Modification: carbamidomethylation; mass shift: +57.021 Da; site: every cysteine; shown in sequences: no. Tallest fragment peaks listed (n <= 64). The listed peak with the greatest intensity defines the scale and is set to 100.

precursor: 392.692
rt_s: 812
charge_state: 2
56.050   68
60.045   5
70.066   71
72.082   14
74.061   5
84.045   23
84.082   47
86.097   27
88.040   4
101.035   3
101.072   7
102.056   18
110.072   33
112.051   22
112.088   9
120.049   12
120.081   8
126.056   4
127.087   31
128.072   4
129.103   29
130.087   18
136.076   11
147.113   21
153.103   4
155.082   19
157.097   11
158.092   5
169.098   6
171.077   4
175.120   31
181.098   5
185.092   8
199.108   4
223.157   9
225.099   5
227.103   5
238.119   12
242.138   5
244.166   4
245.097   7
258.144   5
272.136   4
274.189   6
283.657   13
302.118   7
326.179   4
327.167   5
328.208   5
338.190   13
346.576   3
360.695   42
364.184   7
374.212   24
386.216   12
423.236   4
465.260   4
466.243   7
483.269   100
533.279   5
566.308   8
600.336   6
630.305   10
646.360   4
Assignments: 483.27 = y4, 70.07 = imm P, 360.70 = parent-CH4SO²⁺, 127.09 = a2, 175.12 = y1, 155.08 = b2, 386.22 = y3, 238.12 = b3-CH4SO, 630.31 = y5, 112.09 = imm R-NH3, 566.31 = y5-CH4SO, 466.24 = y4-NH3, 302.12 = b3, 364.18 = y6²⁺, 158.09 = y1-NH3, 242.14 = y4²⁺, 465.26 = y4-H2O, 272.14 = y2-NH3
Rank 1: GPM[Oxidation]PPNR
Confidence in the match: confident
Could also be: none close
Mods: oxidation on M3
Elemental formula: C32H53N11O10S
Calculated mass: 783.3698 Da
From protein: Serrate RNA effector molecule homolog (SRRT, Q9BXP5)
Observed mass: 783.369 Da
Order not fixed by the main ion series: P5-N6

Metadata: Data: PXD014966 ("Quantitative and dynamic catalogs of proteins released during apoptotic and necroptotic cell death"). The sample analysed here came from Homo sapiens. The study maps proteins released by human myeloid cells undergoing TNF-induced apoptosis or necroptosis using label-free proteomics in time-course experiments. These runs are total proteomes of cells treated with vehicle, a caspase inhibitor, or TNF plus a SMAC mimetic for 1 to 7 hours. Sample details: time: 7 h; method: label-free. Proteins were digested with trypsin. Fragmented by HCD.